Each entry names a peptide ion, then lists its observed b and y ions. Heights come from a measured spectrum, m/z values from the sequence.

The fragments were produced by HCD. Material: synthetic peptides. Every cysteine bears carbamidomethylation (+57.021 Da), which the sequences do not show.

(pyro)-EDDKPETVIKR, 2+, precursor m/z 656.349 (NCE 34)
(175.119; 24.00) <y1>
(227.066; 1.00) <b2>
(303.214; 6.00) <y2>
(416.298; 9.00) <y3>
(421.758; 14.00) <y7²⁺>
(470.188; 5.00) <b4>
(485.806; 18.01) <y8²⁺>
(515.366; 6.00) <y4>
(543.319; 7.00) <y9²⁺>
(567.241; 3.00) <b5>
(616.414; 15.00) <y5>
(696.284; 3.00) <b6>
(745.457; 10.00) <y6>
(842.509; 100.00) <y7>
(896.400; 1.00) <b8>
(1137.579; 1.00) <b10>

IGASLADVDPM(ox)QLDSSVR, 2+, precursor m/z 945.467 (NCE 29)
(171.113; 8.00) <b2>
(175.119; 7.00) <y1>
(242.150; 8.00) <b3>
(329.182; 22.00) <b4>
(361.219; 3.00) <y3>
(442.266; 8.00) <b5>
(448.251; 23.00) <y4>
(513.303; 8.00) <b6>
(524.758; 12.00) <y9²⁺>
(563.278; 12.00) <y5>
(628.330; 15.00) <b7>
(676.362; 9.00) <y6>
(727.398; 5.00) <b8>
(804.421; 5.00) <y7>
(842.425; 16.00) <b9>
(1048.509; 100.00) <y9>
(1163.536; 50.98) <y10>
(1262.604; 18.99) <y11>
(1377.631; 35.01) <y12>
(1448.669; 37.99) <y13>
(1561.753; 5.00) <y14>

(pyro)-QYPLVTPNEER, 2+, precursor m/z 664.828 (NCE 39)
(175.119; 37.99) <y1>
(275.103; 5.00) <b2>
(304.162; 29.00) <y2>
(322.654; 5.00) <y5²⁺>
(372.155; 100.00) <b3>
(433.204; 3.00) <y3>
(485.239; 10.00) <b4>
(547.247; 7.00) <y4>
(644.300; 85.01) <y5>
(745.348; 91.99) <y6>
(844.416; 56.01) <y7>
(957.500; 21.00) <y8>
(1054.553; 4.00) <y9>

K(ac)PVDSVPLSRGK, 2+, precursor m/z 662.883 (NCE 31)
(147.113; 5.00) <y1>
(268.166; 18.99) <b2>
(367.234; 36.01) <b3>
(447.267; 6.00) <y4>
(482.261; 18.99) <b4>
(529.304; 10.00) <y10²⁺>
(560.352; 2.00) <y5>
(561.319; 2.00) <b10²⁺>
(569.293; 7.00) <b5>
(577.830; 48.00) <y11²⁺>
(589.830; 1.00) <b11²⁺>
(657.404; 100.00) <y6>
(668.361; 9.00) <b6>
(756.473; 14.00) <y7>
(843.505; 38.99) <y8>
(958.532; 50.00) <y9>
(1057.600; 36.01) <y10>
(1154.653; 35.01) <y11>

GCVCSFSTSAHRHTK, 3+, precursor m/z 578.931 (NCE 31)
(147.113; 3.00) <y1>
(218.059; 42.99) <b2>
(248.160; 3.00) <y2>
(317.128; 6.00) <b3>
(385.219; 2.00) <y3>
(469.252; 3.00) <y8²⁺>
(512.768; 6.00) <y9²⁺>
(541.320; 3.00) <y4>
(586.302; 14.00) <y10²⁺>
(629.818; 36.01) <y11²⁺>
(678.379; 4.00) <y5>
(709.833; 100.00) <y12²⁺>
(749.417; 3.00) <y6>
(759.368; 83.01) <y13²⁺>
(836.449; 4.00) <y7>
(937.496; 4.00) <y8>
(1024.528; 4.00) <y9>
(1258.629; 2.00) <y11>

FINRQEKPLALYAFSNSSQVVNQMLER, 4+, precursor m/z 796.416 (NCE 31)
(175.119; 21.00) <y1>
(261.160; 2.00) <b2>
(304.162; 14.00) <y2>
(395.697; 1.00) <y6²⁺>
(417.246; 14.00) <y3>
(445.232; 2.00) <y7²⁺>
(515.624; 2.00) <b13³⁺>
(548.286; 24.00) <y4>
(563.822; 3.00) <b9²⁺>
(593.658; 2.00) <b15³⁺>
(655.883; 12.00) <b11²⁺>
(660.683; 17.00) <b17³⁺>
(676.345; 23.00) <y5>
(689.693; 2.00) <b18³⁺>
(737.414; 18.01) <b12²⁺>
(765.402; 3.00) <b20³⁺>
(772.933; 36.01) <b13²⁺>
(788.405; 23.00) <b6>
(790.388; 83.98) <y6>
(846.467; 20.00) <b14²⁺>
(889.456; 100.00) <y7>
(889.983; 14.00) <b15²⁺>
(916.500; 18.01) <b7>
(947.005; 18.99) <b16²⁺>
(988.524; 41.99) <y8>
(990.521; 20.00) <b17²⁺>
(1034.036; 8.00) <b18²⁺>
(1098.066; 20.00) <b19²⁺>
(1116.583; 18.01) <y9>
(1147.600; 12.00) <b20²⁺>
(1203.615; 6.00) <y10>

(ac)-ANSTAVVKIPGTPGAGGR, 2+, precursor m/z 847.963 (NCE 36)
(175.119; 10.00) <y1>
(228.098; 14.00) <b2>
(232.140; 1.00) <y2>
(289.162; 2.00) <y3>
(315.130; 9.00) <b3>
(360.199; 2.00) <y4>
(385.201; 2.00) <y9²⁺>
(416.178; 7.00) <b4>
(487.215; 23.00) <b5>
(514.273; 15.00) <y6>
(586.283; 16.00) <b6>
(615.321; 3.00) <y7>
(672.342; 5.00) <y8>
(685.352; 3.00) <b7>
(769.395; 100.00) <y9>
(882.479; 29.00) <y10>
(926.531; 6.00) <b9>
(1010.574; 33.01) <y11>
(1109.643; 27.00) <y12>
(1208.711; 11.00) <y13>
(1279.748; 8.00) <y14>
(1380.796; 3.00) <y15>

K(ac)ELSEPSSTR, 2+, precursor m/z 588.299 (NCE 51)
(175.119; 81.01) <y1>
(274.145; 2.00) <y5²⁺>
(276.167; 18.99) <y2>
(300.155; 48.00) <b2>
(363.199; 13.00) <y3>
(413.239; 10.00) <b3>
(450.231; 13.00) <y4>
(547.283; 100.00) <y5>
(676.326; 5.00) <y6>
(763.358; 16.00) <y7>
(876.442; 10.00) <y8>
(1005.485; 3.00) <y9>

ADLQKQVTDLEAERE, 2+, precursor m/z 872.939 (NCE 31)
(187.071; 7.00) <b2>
(300.155; 39.99) <b3>
(304.162; 17.00) <y2>
(428.214; 34.01) <b4>
(433.204; 7.00) <y3>
(504.241; 29.00) <y4>
(556.309; 11.00) <b5>
(633.284; 18.01) <y5>
(659.336; 47.00) <y11²⁺>
(684.367; 37.99) <b6>
(723.365; 15.00) <y12²⁺>
(746.368; 54.00) <y6>
(779.907; 40.99) <y13²⁺>
(783.436; 23.00) <b7>
(799.413; 7.00) <b14²⁺>
(837.421; 8.00) <y14²⁺>
(861.395; 26.00) <y7>
(884.484; 4.00) <b8>
(962.443; 83.98) <y8>
(999.511; 9.00) <b9>
(1061.511; 75.98) <y9>
(1112.595; 3.00) <b10>
(1189.570; 100.00) <y10>
(1241.637; 2.00) <b11>
(1317.664; 47.00) <y11>
(1445.723; 6.00) <y12>

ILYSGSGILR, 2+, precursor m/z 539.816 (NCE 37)
(175.119; 16.00) <y1>
(227.175; 18.01) <b2>
(288.203; 2.00) <y2>
(458.309; 5.00) <y4>
(545.341; 4.00) <y5>
(602.362; 22.00) <y6>
(689.394; 54.00) <y7>
(852.457; 100.00) <y8>
(965.541; 17.00) <y9>

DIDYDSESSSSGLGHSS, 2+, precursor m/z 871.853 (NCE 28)
(229.118; 50.00) <b2>
(330.141; 13.00) <y3>
(344.145; 100.00) <b3>
(387.162; 36.01) <y4>
(500.246; 7.00) <y5>
(507.209; 13.00) <b4>
(557.268; 23.00) <y6>
(622.235; 14.00) <b5>
(644.300; 21.00) <y7>
(700.284; 7.00) <y14²⁺>
(709.268; 7.00) <b6>
(731.332; 28.00) <y8>
(757.797; 3.00) <y15²⁺>
(818.364; 36.01) <y9>
(838.310; 5.00) <b7>
(905.396; 68.02) <y10>
(925.342; 3.00) <b8>
(1034.438; 23.00) <y11>
(1121.471; 47.00) <y12>
(1236.497; 45.00) <y13>
(1399.561; 12.00) <y14>
(1514.588; 6.00) <y15>